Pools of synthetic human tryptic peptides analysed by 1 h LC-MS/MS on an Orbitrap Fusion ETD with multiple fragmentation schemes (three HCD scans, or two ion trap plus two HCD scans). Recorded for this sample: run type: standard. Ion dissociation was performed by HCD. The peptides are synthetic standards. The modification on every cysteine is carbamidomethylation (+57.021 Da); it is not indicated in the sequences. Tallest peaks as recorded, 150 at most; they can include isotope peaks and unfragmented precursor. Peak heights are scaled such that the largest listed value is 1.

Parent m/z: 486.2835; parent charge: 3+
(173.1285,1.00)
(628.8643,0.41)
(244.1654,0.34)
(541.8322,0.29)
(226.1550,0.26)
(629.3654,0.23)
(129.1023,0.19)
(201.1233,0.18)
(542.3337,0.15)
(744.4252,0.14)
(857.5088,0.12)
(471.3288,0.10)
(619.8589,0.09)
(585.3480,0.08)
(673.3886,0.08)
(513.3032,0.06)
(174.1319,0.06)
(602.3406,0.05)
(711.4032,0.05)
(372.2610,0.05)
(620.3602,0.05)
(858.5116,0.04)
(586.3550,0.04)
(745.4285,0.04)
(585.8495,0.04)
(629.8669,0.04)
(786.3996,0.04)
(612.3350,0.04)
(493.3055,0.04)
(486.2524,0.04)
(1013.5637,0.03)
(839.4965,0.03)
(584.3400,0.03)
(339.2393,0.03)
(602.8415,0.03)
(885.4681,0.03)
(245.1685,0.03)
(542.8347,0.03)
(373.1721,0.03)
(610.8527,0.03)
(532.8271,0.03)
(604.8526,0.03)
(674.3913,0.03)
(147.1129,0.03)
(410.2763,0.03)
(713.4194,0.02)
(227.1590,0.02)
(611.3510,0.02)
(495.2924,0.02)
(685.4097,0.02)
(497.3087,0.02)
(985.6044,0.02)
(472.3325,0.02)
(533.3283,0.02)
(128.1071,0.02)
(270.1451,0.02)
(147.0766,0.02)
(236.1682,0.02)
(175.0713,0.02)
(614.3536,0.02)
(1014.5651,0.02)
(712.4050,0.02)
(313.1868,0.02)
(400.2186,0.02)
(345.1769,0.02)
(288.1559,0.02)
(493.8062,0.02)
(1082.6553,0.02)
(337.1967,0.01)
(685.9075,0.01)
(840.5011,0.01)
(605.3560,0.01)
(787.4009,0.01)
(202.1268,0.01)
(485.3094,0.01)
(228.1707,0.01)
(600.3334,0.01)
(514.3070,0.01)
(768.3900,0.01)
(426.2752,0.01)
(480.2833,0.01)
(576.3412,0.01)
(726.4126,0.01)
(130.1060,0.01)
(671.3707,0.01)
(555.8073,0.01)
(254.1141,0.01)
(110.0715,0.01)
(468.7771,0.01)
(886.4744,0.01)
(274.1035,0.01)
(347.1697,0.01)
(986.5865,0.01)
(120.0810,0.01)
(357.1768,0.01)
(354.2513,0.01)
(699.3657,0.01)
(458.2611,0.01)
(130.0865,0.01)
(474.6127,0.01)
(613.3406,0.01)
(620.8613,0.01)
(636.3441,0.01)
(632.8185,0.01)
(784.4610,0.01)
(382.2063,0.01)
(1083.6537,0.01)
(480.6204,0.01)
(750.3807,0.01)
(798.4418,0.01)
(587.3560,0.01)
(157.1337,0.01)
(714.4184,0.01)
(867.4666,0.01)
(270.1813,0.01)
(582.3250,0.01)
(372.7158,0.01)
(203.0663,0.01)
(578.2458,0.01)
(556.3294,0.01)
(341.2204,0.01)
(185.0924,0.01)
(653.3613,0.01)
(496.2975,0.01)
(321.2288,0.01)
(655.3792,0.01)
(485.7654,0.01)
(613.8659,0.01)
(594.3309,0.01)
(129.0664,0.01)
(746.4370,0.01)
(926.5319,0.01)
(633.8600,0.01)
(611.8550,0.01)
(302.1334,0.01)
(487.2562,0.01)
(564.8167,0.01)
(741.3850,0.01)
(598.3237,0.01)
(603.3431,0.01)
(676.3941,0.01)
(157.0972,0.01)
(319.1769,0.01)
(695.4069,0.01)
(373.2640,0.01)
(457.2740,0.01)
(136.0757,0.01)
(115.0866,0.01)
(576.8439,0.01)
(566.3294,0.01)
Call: SLSSPKIASDVKPK, 99%
Mods: none; Formula: C64H113N17O21; Monoisotopic mass: 1455.8297 Da; Precursor mass error: -0.7 ppm; Bond coverage: 12 of 13; Order not fixed by the main ion series: S9-D10
Interpreted peaks:
m/z 129.1023: y1-H2O+
m/z 130.0865: y1-NH3+
m/z 130.1060: y1-H2O+ M+1
m/z 147.0766: SS-CO internal
m/z 147.1129: y1+
m/z 157.0972: SP-CO internal
m/z 173.1285: a2+
m/z 174.1319: a2+ M+1
m/z 175.0713: SS internal
m/z 185.0924: SP internal
m/z 201.1233: b2+
m/z 202.1268: b2+ M+1
m/z 203.0663: SD internal
m/z 226.1550: y2-H2O+
m/z 227.1590: y2-H2O+ M+1
m/z 228.1707: VK internal
m/z 236.1682: y4++
m/z 244.1654: y2+
m/z 245.1685: y2+ M+1
m/z 270.1451: b3-H2O+
m/z 274.1035: ASD internal
m/z 288.1559: b3+
m/z 302.1334: SDV internal
m/z 313.1868: SPK internal
m/z 337.1967: y6++
m/z 339.2393: PKI internal
m/z 354.2513: y3-H2O+
m/z 357.1768: b4-H2O+
m/z 372.2610: y3+
m/z 372.7158: y7++
m/z 373.1721: ASDV internal
m/z 373.2640: y3+ M+1
m/z 400.2186: SSPK internal
m/z 410.2763: PKIA internal
m/z 457.2740: y13+++
m/z 471.3288: y4+
m/z 472.3325: y4+ M+1
m/z 480.2833: precursor-H2O+++
m/z 480.6204: precursor-H2O+++ M+1
m/z 493.3055: y9++
m/z 493.8062: y9++ M+1
m/z 497.3087: PKIAS internal
m/z 532.8271: y10-H2O++
m/z 533.3283: y10-H2O++ M+1
m/z 541.8322: y10++
m/z 542.3337: y10++ M+1
m/z 542.8347: y10++ M+2
m/z 576.3412: y11-H2O++
m/z 576.8439: y11-H2O++ M+1
m/z 582.3250: b6-H2O+
m/z 585.3480: y11++
m/z 585.8495: y11++ M+1
m/z 586.3550: y11++ M+2
m/z 600.3334: b6+
m/z 612.3350: PKIASD internal
m/z 613.3406: PKIASD internal M+1
m/z 619.8589: y12-H2O++
m/z 620.3602: y12-H2O++ M+1
m/z 620.8613: y12-H2O++ M+2
m/z 628.8643: y12++
m/z 629.3654: y12++ M+1
m/z 629.8669: y12++ M+2
m/z 655.3792: y6-H2O+
m/z 673.3886: y6+
m/z 674.3913: y6+ M+1
m/z 676.3941: y13-H2O++
m/z 685.4097: y13++
m/z 685.9075: y13++ M+1
m/z 695.4069: b7-H2O+
m/z 713.4194: b7+
m/z 714.4184: b7+ M+1
m/z 726.4126: y7-H2O+
m/z 744.4252: y7+
m/z 745.4285: y7+ M+1
m/z 746.4370: y7+ M+2
m/z 784.4610: b8+
m/z 839.4965: y8-H2O+
m/z 840.5011: y8-H2O+ M+1
m/z 857.5088: y8+
m/z 858.5116: y8+ M+1
m/z 985.6044: y9+
m/z 1082.6553: y10+
m/z 1083.6537: y10+ M+1